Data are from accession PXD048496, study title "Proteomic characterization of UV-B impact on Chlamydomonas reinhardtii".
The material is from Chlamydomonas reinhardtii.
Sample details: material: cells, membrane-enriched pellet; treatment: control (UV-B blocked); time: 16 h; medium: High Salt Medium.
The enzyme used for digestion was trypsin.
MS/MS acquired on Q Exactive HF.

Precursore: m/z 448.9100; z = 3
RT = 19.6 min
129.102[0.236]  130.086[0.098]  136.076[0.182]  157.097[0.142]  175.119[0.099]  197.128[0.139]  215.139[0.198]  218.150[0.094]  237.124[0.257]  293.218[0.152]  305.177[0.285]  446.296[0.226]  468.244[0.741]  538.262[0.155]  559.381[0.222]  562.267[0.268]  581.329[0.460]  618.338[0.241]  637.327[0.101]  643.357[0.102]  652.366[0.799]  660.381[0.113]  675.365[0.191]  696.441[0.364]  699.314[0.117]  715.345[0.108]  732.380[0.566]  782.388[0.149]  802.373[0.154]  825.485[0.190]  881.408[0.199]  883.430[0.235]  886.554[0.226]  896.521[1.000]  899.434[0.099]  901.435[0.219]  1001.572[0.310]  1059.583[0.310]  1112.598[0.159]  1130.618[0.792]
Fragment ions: {"y1-H2O+": 129.10, "y1-NH3+": 130.09, "immonium Y": 136.08, "a2+": 157.10, "y4-NH3++": 215.14, "y4+": 446.30, "y5+": 559.38, "y6+": 696.44, "int(PTYAEH)": 699.31, "y7+": 825.49, "b8-H2O+": 881.41, "y8+": 896.52, "b8+": 899.43, "y9+": 1059.58}
Ranking:
- SPTYAEHLSVIK (prob. 99%)
Monoisotopic mass: 1343.7085 Da
Error: -0.3 ppm
Explained intensity: 33%
Protein match: Peroxisomal biogenesis factor 11 (CHLRE_06g263300v5, A0A2K3DMT5)
Protein positions: 2-13
Measured neutral mass: 1343.708 Da
Order not fixed by the main ion series: S1-T3, S9-K12